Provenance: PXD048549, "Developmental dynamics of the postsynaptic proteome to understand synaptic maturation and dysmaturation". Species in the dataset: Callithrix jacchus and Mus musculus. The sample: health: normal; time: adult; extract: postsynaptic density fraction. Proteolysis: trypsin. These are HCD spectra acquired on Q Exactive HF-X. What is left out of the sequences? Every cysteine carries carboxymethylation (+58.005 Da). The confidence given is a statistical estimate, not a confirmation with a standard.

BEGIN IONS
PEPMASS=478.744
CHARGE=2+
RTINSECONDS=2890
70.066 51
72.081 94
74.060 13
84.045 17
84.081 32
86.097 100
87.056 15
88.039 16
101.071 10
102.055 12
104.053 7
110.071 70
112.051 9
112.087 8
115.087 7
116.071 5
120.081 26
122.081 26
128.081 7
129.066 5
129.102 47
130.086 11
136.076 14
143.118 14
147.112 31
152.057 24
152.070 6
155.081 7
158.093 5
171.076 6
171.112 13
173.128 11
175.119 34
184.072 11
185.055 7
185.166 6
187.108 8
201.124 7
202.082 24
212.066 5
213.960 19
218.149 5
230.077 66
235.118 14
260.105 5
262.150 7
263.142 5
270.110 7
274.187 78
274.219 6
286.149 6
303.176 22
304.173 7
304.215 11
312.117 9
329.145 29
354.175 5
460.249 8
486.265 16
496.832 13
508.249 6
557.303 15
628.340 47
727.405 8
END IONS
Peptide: NDVAAPDVR
Match probability: 99%
Next best: none
Formula: C39H65N13O15
Matched intensity: 44%
Bond coverage: 6 of 8
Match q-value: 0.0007
Neutral mass: 955.473 Da
Residues whose order the peaks leave open: N1-D2, P6-D7
Assigned peaks:
70.066 immonium P
72.081 immonium V
87.056 a1
88.039 immonium D
112.087 immonium R-NH3
143.118 internal-VA-CO
158.093 y1-NH3
171.112 internal-VA
175.119 y1
202.082 a2
212.066 b2-H2O
230.077 b2
274.187 y2
312.117 b3-NH3
329.145 b3
486.265 y4
557.303 y5
628.340 y6
727.405 y7